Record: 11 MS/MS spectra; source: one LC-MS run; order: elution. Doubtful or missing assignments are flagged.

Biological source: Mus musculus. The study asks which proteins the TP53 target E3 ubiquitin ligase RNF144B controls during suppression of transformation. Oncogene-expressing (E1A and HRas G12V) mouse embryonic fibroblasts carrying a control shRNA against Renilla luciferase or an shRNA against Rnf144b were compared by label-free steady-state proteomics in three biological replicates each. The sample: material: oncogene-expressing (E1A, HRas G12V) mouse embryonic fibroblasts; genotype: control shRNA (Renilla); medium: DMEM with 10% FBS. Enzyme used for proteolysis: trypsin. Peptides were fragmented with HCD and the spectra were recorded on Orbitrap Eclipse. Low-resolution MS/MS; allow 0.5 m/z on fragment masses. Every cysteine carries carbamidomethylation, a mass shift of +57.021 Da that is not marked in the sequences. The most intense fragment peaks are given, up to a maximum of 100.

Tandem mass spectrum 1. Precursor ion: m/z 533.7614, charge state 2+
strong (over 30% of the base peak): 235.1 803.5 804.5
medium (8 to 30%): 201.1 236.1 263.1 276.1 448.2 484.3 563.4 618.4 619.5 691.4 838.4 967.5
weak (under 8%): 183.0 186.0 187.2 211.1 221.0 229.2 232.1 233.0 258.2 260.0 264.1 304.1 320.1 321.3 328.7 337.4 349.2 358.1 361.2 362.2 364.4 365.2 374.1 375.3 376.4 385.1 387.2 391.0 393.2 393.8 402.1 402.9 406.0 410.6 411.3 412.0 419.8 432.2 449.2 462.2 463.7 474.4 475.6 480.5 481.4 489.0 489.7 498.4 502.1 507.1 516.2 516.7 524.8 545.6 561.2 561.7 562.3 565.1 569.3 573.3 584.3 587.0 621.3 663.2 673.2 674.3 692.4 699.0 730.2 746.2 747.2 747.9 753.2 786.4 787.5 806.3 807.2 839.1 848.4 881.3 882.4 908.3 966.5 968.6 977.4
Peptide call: VYGQ[Deamidated]GLSEGR (95%)
PTMs: deamidation on Q4; Elemental formula: C45H71N13O17; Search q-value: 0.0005
Peaks accounted for:
232.1	y2
235.1	a2
263.1	b2
320.1	b3
432.2	b4-17
448.2	y4
484.3	y9^2+
618.4	y6
619.5	b6
747.2	y7
804.5	y8
967.5	y9
968.6	y9 iso1

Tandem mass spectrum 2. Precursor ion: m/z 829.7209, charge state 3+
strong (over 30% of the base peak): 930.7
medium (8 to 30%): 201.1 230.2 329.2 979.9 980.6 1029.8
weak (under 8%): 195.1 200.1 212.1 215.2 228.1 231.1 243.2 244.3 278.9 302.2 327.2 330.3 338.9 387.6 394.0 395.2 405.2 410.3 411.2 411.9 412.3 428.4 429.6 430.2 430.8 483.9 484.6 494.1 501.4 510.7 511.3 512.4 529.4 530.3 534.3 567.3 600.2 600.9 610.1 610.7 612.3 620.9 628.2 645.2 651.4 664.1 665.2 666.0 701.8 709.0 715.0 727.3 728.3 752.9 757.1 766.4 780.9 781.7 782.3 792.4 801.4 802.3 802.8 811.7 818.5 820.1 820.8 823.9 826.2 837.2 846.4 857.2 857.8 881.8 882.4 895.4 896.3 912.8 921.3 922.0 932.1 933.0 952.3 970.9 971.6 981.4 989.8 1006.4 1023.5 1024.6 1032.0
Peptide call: TVTQVVPAEGQEN[Deamidated]GQREEEEEK (90%) / TVTQVVPAEGQ[Deamidated]ENGQREEEEEK (5%)
PTMs: deamidation on N13; Elemental formula: C101H163N29O44
Peaks accounted for for the first candidate:
201.1	b2
302.2	b3
412.3	b4-18
430.2	b4
511.3	b5-18
529.4	b5
530.3	b5 iso1
567.3	y9^2+
823.9	p-18^3+
846.4	y14^2+
930.7	y16^2+
979.9	y17^2+
1029.8	y18^2+

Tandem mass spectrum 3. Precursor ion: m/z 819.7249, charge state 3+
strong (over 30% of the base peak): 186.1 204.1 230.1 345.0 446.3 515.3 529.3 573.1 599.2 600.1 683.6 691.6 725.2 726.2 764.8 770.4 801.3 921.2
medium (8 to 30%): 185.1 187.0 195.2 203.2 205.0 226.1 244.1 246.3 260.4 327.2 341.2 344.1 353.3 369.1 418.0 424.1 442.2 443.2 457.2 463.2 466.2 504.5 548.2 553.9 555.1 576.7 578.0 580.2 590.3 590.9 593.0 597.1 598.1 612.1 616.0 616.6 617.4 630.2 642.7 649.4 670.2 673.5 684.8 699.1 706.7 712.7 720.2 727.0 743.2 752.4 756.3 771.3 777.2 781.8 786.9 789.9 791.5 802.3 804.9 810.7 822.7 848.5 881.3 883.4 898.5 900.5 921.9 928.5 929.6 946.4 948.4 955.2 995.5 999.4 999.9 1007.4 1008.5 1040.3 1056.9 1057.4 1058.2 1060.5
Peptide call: TQDPSSPCTTPSPTTQSPAPSAIK as its M+1 isotope (99%)
PTMs: only the fixed ones; Elemental formula: C102H166N28O40S; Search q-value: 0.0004
Peaks accounted for:
230.1	b2
345.0	b3
442.2	b4
515.3	y5
529.3	b5
599.2	y12^2+ or b6-17
683.6	y7
691.6	y14^2+
770.4	y8
771.3	y8 iso1
898.5	y9
921.2	y18^2+
1057.4	b10-18

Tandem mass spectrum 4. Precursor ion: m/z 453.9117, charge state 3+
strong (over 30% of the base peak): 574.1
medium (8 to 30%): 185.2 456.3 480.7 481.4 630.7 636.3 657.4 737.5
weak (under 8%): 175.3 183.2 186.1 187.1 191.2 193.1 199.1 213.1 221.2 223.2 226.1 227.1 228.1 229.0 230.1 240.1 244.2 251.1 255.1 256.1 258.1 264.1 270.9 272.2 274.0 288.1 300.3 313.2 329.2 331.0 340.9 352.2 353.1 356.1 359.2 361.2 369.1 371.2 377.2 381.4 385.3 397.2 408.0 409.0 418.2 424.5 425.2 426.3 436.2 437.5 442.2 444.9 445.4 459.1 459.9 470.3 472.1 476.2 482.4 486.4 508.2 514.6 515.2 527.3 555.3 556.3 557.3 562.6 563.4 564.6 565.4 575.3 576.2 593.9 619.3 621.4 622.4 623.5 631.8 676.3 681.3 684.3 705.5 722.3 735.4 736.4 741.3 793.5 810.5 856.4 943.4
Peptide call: MRPGLEGYALPR (90%)
PTMs: none; Elemental formula: C60H98N18O16S; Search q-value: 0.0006
Peaks accounted for:
272.2	y2
288.1	b2
442.2	b4
456.3	y4
555.3	b5
619.3	y5
676.3	y6
684.3	b6
741.3	b7

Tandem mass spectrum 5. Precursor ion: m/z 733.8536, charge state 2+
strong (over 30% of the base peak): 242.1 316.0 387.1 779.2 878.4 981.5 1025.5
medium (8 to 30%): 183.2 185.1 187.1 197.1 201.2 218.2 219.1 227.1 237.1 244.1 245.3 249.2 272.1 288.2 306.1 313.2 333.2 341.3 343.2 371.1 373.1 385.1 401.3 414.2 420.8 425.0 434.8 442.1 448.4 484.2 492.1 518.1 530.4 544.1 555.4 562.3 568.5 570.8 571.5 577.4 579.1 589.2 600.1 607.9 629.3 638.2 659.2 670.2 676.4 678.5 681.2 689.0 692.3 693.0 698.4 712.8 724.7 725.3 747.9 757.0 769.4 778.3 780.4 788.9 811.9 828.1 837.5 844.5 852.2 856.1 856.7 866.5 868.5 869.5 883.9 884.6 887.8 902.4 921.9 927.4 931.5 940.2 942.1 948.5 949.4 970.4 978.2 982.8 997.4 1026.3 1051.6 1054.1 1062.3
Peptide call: GLAVTFVSDEN[Deamidated]DAK (98%)
PTMs: deamidation on N11; Elemental formula: C63H99N15O25; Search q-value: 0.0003
Peaks accounted for:
218.2	y2
242.1	b3
313.2	a4
333.2	y3
341.3	b4
448.4	y4
577.4	y5
692.3	y6
779.2	y7
780.4	y7 iso1
878.4	y8
1025.5	y9
1026.3	y9 iso1

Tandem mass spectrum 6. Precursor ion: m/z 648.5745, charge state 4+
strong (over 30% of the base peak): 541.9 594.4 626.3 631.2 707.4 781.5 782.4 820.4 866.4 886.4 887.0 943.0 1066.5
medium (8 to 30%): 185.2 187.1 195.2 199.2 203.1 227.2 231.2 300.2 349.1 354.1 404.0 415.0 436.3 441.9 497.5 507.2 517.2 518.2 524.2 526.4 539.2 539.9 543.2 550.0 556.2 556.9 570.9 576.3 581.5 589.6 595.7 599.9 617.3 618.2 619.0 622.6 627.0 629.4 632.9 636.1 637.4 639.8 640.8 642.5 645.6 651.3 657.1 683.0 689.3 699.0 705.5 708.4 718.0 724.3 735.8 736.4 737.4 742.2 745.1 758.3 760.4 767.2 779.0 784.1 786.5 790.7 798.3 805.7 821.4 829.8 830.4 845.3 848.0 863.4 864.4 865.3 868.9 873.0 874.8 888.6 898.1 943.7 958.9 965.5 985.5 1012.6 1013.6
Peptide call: GHAGSINEVAFHPDEPIILSASSDK (98%)
PTMs: none; Elemental formula: C113H175N31O39; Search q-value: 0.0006
Peaks accounted for:
195.2	b2
436.3	y4
507.2	y5
576.3	y6-18 or y16^3+
594.4	y6
637.4	b7
707.4	y7
708.4	y7 iso1
781.5	b15^2+
820.4	y8
821.4	y8 iso1
886.4	b17^2+
943.0	b18^2+
1012.6	y10-18
1066.5	b11-17

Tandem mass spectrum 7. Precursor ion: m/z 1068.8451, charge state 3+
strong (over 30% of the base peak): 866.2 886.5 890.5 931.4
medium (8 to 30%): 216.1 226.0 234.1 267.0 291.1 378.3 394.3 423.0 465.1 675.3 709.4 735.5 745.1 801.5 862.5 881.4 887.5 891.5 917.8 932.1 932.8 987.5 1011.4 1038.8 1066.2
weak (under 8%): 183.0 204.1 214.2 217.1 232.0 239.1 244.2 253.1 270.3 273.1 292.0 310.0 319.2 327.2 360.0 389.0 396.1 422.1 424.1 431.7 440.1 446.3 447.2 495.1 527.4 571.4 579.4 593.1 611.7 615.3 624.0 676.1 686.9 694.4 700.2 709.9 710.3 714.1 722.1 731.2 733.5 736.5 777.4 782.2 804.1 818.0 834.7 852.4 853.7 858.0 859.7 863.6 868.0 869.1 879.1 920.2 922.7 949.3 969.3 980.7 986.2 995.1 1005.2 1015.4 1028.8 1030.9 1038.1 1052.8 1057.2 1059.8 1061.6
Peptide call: RSPEHLGLPQSQSALEMPN[Deamidated]GSTPGGPISSGSQ (99%)
PTMs: deamidation on N19; Elemental formula: C133H214N40O50S
Peaks accounted for:
216.1	a2 or y2-18
226.0	b2-18
234.1	y2
244.2	b2
273.1	y3-18
291.1	y3
378.3	y4
465.1	y5
675.3	y7
709.4	b13^2+
745.1	b14^2+
777.4	b7
801.5	b15^2+
862.5	a8
866.2	b16^2+
886.5	y10
887.5	y10 iso1
890.5	b8
891.5	b8 iso1
931.4	b17^2+
987.5	y11
1066.2	b20^2+

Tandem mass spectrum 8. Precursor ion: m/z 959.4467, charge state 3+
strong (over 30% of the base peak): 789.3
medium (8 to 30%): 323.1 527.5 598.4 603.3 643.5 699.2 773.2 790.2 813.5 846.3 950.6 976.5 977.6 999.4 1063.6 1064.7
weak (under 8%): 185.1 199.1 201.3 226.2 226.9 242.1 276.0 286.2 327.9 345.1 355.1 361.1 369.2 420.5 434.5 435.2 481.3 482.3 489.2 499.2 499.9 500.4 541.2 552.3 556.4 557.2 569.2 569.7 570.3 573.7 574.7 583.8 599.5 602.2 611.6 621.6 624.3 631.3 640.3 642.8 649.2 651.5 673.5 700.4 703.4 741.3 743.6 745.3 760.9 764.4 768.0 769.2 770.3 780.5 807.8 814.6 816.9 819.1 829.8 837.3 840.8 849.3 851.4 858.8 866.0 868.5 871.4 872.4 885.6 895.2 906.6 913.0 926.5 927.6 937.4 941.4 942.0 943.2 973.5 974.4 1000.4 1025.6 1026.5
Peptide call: ERIQPEDMFVCDINEQDISGPPASK as its M+1 isotope (90%)
PTMs: only the fixed ones; Elemental formula: C121H191N33O44S2; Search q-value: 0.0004
Peaks accounted for:
286.2	b2
527.5	b4
556.4	y6
557.2	y6 iso1
624.3	b5
643.5	y7
868.5	b7
871.4	y9
872.4	y9 iso1
999.4	b8 or y10

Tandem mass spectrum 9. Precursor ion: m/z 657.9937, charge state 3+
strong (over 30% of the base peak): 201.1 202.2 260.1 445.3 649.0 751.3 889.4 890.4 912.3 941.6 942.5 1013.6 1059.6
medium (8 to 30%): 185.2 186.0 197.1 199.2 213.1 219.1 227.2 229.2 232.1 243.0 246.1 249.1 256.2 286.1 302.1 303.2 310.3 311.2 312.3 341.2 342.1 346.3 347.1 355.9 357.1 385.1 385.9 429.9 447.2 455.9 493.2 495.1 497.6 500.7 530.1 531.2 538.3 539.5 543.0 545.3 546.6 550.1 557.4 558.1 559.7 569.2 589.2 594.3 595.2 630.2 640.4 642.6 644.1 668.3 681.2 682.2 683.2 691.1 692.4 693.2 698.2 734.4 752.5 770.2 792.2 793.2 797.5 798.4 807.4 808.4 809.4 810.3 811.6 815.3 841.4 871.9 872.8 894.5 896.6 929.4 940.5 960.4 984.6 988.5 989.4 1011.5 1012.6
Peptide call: VCPVLIDLTAPDSNDDVK as its M+1 isotope (85%)
PTMs: only the fixed ones; Elemental formula: C84H139N21O31S; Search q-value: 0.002
Peaks accounted for:
232.1	a2
246.1	y2
260.1	b2
357.1	b3
445.3	y8^2+
569.2	b5
792.2	y7
797.5	b7
798.4	b7 iso1
889.4	y8
890.4	y8 iso1
960.4	y9
1011.5	b9

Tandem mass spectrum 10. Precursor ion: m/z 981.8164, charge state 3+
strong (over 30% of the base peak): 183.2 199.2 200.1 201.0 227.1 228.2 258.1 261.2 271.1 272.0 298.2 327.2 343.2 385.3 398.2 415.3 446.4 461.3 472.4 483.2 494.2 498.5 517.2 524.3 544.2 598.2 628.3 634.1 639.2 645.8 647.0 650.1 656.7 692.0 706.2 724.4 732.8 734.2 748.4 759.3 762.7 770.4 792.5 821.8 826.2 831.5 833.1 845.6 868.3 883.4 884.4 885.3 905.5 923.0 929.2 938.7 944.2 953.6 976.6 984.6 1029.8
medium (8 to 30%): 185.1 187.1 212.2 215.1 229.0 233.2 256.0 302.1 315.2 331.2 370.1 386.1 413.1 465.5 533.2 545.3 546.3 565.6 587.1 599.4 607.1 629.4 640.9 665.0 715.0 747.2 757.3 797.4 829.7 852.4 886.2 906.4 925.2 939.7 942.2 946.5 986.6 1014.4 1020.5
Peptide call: NRDPDTAIDDAQVELDAQALFQAGELK (99%)
PTMs: none; Elemental formula: C125H199N35O47; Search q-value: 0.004
Peaks accounted for:
271.1	b2
446.4	y4
483.2	b4
517.2	y5
598.2	b5
770.4	b7
792.5	y7
883.4	b8
884.4	b8 iso1
905.5	y8
906.4	y8 iso1
976.6	y9
984.6	b18^2+
1020.5	b19^2+

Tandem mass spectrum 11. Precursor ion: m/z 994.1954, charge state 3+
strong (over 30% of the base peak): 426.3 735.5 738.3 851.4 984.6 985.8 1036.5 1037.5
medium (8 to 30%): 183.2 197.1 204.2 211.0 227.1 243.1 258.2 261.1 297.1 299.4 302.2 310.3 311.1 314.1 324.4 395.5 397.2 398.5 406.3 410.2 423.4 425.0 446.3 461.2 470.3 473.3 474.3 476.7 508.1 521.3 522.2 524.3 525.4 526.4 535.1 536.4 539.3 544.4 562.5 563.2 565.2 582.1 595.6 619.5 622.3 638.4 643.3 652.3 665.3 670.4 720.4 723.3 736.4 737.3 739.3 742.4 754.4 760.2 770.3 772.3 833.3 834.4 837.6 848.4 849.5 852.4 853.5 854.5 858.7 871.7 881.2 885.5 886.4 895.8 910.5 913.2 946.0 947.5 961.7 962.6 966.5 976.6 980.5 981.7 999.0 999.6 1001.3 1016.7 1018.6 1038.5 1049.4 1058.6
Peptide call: IEAFTPLLVPAQEPVILLGQIGCDSN[Deamidated]GK (80%)
Peaks accounted for:
204.2	y2
243.1	b2
406.3	y4
426.3	y8^2+
521.3	y5
738.3	y7
739.3	y7 iso1
834.4	y8-17
851.4	y8
852.4	y8 iso1
885.5	b8
984.6	b9
999.0	y19^2+
1036.5	y10
1037.5	y10 iso1